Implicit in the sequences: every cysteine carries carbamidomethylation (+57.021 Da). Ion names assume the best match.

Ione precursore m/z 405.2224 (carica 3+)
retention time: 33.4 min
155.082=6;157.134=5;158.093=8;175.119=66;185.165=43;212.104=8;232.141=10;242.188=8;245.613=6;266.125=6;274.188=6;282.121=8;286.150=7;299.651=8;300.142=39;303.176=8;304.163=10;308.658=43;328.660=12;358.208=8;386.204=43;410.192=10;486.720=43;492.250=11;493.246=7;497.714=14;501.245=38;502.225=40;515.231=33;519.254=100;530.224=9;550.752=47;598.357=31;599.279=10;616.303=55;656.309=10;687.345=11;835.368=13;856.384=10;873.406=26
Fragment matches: 158.093 y1-NH3, 175.119 y1, 185.165 a2, 212.104 int(PN), 242.188 int(LK), 286.150 y2-H2O, 299.651 y5-H2O++, 300.142 y5-NH3++, 304.163 y2, 308.658 y5++, 386.204 int(KGEA), 492.250 y9-H2O++, 501.245 y4-H2O, 502.225 y4-NH3, 519.254 y4, 598.357 b6, 599.279 y5-NH3, 616.303 y5, 687.345 y6, 856.384 y8-NH3, 873.406 y8
Sequence: VLKGEAPNTER
Match probability: 99%
Chemical formula: C51H88N16O18 | Theoretical neutral mass: 1212.6463 Da | Intensity explained: 70% | Source protein: Pyruvate carboxylase (pyc, Q5LU87) | Organism: Ruegeria pomeroyi | Order taken from the database: V1-K3, G4-E5, N8-T9

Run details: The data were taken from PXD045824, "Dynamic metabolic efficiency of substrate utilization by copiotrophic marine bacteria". Species in the dataset: Alteromonas macleodii and Ruegeria pomeroyi DSS-3. Experimental condition: strain: DSS-3; material: cells; medium: acetate. Digestion: trypsin. The peptides were measured on Orbitrap Fusion.